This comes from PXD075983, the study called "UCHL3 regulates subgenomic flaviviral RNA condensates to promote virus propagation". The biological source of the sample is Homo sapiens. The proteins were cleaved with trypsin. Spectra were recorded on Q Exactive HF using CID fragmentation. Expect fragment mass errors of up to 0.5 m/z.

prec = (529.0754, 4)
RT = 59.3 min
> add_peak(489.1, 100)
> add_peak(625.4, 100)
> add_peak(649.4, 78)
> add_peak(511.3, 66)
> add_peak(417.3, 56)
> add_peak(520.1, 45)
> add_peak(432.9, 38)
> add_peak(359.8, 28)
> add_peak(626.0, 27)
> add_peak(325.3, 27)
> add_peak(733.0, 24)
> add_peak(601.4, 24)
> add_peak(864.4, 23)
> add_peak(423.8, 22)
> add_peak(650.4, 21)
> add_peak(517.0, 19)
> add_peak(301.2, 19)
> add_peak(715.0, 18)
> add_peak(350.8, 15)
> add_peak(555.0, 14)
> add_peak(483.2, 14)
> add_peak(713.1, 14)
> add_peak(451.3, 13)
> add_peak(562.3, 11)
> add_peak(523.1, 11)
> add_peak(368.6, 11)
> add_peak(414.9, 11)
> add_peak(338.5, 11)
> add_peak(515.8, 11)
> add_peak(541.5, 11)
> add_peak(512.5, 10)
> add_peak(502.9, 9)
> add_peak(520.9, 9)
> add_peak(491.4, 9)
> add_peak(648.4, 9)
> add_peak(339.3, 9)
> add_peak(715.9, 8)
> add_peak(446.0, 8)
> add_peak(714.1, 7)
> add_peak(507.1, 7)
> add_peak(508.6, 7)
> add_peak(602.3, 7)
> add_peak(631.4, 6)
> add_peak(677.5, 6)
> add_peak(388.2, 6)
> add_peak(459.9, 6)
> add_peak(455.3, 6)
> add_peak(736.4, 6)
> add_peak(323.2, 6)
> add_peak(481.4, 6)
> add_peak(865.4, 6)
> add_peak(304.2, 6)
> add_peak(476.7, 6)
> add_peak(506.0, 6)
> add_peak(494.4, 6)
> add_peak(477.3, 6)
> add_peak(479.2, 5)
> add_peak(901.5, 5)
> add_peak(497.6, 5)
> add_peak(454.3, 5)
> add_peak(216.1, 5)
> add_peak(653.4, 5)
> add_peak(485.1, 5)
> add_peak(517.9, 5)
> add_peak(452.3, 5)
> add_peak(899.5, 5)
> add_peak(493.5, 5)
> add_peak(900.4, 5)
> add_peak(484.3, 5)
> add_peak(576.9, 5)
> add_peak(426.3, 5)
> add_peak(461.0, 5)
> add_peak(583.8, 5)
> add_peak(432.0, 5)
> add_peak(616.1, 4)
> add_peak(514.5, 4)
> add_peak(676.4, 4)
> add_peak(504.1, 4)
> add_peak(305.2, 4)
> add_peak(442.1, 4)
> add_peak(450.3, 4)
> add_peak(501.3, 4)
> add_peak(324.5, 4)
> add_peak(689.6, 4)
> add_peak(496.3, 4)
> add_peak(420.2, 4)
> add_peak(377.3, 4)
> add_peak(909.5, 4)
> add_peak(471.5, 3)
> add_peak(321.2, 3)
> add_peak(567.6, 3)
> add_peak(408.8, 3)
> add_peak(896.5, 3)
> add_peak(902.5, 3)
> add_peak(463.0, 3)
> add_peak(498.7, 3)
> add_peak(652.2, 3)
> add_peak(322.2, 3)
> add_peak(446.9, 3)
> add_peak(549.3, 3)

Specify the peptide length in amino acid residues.
The peptide is 12 residues long.

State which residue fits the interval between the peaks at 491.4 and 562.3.
They sit 70.9 apart, and that matches alanine (A) (residue mass 71.0).

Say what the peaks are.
[(451.3, "y(1)"), (541.5, "y(4) 2+"), (625.4, "y(6) 2+"), (417.3, "y(6) 3+"), (489.1, "y(8) 3+"), (491.4, "b(2)"), (562.3, "b(3)"), (736.4, "b(5)"), (864.4, "b(6)"), (432.9, "b(6) 2+"), (517.0, "b(8) 2+"), (423.8, "b(6)-H2O 2+"), (325.3, "y(3) 2+ or b(4) 2+"), (649.4, "y(3) or b(4)"), (733.0, "y(8) 2+ or b(9) 2+"), (452.3, "y(1) isotope"), (865.4, "b(6) isotope")]

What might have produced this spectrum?
[TMTpro]-SVASSQPAK[TMTpro]PTK[TMTpro]
Posterior probability: 99%

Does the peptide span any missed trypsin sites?
No site was missed.